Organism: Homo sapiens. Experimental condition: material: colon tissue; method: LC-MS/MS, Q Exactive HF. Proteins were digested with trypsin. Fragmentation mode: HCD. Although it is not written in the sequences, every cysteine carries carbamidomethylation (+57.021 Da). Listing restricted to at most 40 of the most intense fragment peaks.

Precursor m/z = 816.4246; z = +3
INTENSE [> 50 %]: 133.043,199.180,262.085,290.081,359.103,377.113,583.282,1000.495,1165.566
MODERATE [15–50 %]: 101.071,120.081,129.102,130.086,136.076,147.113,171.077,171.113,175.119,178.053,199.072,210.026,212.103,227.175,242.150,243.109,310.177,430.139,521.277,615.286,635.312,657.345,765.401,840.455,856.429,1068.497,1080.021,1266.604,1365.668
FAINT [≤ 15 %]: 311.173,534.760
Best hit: IINQNSVAVLQ[Deamidated]TPPDIQSEHSR (35%) / IINQNSVAVLQTPPDIQSEHSR at M+1 (30%) / IIN[Deamidated]QNSVAVLQTPPDIQSEHSR (5%) / IINQN[Deamidated]SVAVLQTPPDIQSEHSR (5%)
Protein: Histone-lysine N-methyltransferase 2C (KMT2C, Q8NEZ4)
Interpreted peaks (best match): y1 175.119; y5 615.286; y7 856.429; y9 1068.497; y9^2 534.760; y10 1165.566; y10^2 583.282; y11 1266.604; b2 227.175; b8 840.455; a2 199.180; Imm-Q 101.071